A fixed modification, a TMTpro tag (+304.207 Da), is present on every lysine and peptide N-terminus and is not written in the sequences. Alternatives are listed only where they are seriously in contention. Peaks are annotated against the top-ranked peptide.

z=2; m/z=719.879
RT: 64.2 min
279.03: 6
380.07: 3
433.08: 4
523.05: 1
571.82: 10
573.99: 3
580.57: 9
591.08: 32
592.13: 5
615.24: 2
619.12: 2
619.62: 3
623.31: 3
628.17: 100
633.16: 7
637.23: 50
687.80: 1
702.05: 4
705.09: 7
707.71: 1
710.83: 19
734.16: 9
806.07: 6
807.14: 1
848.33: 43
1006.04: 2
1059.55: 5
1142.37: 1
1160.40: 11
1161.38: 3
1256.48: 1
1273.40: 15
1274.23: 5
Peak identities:
ion	m/z
y(2) +IM(ox)	279.03
y(3) +T	380.07
y(5) +PN	591.08
y(6) +N	705.09
y(7) +T	806.07
b(1) +Q	433.08
b(3) +SI	633.16
b(4) +T	734.16
b(5) +N	848.33
b(7) +PN	1059.55
b(8) +T	1160.40
b(9) +I	1273.40
y(5)-NH3	573.99
b(3)-H2O	615.24
b(8)-H2O	1142.37
b(9)-NH3	1256.48
p-H2O++	710.83
y(5) 13C	592.13
y(7) 13C	807.14
b(8) 13C	1161.38
b(9) 13C	1274.23
Interpretation: QSITNPNTIM(ox) [0.99]
Calculated monoisotopic mass: 1437.7458 Da
Bonds covered: 7 of 9
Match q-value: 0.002

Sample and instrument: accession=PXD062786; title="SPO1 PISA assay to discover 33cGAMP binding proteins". The analysed material came from Bacillus phage SPO1. Recorded for this sample: material: phage-infected cell lysate; extract: soluble protein after heat treatment (PISA); multiplexed conditions: buffer control, 3′3′-cGAMP 200 µM, 3′3′-cGG 200 µM; heat gradient 48–58 °C. Enzyme used for proteolysis: trypsin. Recorded with CID fragmentation (instrument: Orbitrap Eclipse). Fragment m/z values are accurate only to about 0.5.